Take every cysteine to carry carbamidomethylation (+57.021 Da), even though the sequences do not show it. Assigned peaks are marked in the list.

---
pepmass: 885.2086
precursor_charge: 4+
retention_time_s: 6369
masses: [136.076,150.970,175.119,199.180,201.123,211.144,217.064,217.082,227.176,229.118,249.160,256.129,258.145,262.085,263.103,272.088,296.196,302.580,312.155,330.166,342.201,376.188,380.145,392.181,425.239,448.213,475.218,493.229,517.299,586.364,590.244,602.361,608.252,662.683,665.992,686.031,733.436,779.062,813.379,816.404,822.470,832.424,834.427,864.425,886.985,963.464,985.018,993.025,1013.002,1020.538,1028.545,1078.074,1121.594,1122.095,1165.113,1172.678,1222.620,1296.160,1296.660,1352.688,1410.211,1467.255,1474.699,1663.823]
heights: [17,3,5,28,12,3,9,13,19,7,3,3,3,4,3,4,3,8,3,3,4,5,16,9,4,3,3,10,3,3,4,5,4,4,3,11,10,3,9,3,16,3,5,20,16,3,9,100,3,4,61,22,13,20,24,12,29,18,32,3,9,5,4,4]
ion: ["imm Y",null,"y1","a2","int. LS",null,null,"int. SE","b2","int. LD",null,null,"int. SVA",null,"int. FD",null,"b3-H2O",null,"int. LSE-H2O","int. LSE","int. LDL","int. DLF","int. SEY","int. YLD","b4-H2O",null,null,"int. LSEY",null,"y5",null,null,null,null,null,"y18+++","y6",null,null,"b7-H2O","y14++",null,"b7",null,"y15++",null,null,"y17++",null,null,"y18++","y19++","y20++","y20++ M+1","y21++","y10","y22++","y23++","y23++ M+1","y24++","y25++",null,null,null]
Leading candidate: ILSEYLDLFDSSVAPDESRVEPQTLFSKPVR
Assignment confidence: confident, 99%
Modifications: none | Theoretical neutral mass: 3536.8039 Da | Mass error: +0.4 ppm | Explained intensity: 81% | From protein: Peptidase M16C associated domain-containing protein (KK1_033364, A0A151RRD0) | Taxon: Cajanus cajan | Neutral mass: 3536.805 Da

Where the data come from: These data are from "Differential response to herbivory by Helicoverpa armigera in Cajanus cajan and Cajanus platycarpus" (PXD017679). Species sampled: Cajanus cajan. Experimental condition: material: leaf. Enzyme: trypsin. MS/MS acquired on Q Exactive HF.